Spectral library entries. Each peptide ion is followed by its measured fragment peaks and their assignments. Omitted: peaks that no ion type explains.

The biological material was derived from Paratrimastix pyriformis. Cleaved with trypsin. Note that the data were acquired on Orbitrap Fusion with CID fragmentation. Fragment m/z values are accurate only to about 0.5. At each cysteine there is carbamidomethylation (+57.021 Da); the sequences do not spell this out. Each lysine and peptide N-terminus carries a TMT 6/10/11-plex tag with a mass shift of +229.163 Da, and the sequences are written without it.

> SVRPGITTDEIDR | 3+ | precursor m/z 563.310
175.2:98 "y1+"
273.1:24 "y2-NH3+"
286.8:46 "b3++"
403.2:82 "y3+"
416.3:25 "b2+"
514.3:24 "y4-H2O+"
532.2:212 "y4+"
533.3:33 "y4+ isotope"
557.3:107 "precursor-H2O+++"
569.9:20 "b9-H2O++"
578.9:529 "b9++"
629.4:44 "y5-H2O+"
643.5:332 "b10++"
647.2:40 "y5+"
699.9:102 "b11++"
709.4:67 "b5-NH3+"
748.3:63 "y6+"
757.5:999 "b12++"
822.4:27 "b6-NH3+"
849.5:83 "y7+"
1116.7:32 "y10+"
How sure: very high, 99%